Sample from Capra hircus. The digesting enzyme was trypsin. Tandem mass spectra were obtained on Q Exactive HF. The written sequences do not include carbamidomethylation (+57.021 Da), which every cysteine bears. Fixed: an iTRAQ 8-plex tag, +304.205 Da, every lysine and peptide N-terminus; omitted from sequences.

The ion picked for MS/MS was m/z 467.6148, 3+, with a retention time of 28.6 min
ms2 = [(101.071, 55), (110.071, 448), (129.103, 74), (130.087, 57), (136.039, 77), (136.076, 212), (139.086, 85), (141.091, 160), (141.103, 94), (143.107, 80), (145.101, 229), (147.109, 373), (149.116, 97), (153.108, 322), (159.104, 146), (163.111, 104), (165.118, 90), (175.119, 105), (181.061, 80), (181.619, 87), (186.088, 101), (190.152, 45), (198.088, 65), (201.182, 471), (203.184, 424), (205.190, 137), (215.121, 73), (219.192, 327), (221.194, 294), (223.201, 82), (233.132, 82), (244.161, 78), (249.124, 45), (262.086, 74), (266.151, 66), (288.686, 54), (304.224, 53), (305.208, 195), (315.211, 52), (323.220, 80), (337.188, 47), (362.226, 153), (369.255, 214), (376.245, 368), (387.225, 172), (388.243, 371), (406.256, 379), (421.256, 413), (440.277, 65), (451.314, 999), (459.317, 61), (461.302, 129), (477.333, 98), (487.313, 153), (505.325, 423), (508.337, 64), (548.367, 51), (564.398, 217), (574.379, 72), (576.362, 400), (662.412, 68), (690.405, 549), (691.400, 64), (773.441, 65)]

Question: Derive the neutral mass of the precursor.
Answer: 1399.823 Da. Working: subtract the proton mass 1.00728 from the m/z, then multiply by 3.

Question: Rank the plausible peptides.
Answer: TVANM[Oxidation]IK
Estimated probability: 99%

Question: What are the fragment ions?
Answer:
- y1, 451.314
- y2, 564.398
- b1, 406.256
- b2, 505.325
- b3, 576.362
- b4, 690.405
- b2-H2O, 487.313
- b5-CH4SO, 773.441
- a2, 477.333
- a3, 548.367
- a4, 662.412
- tag ion, 305.208

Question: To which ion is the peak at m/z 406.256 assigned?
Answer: At m/z 406.256 the ion is b1, which denotes the first residue (T), charge 1+.

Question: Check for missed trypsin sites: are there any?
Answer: Missed cleavages: none.

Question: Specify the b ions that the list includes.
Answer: b1, b2, b3 and b4.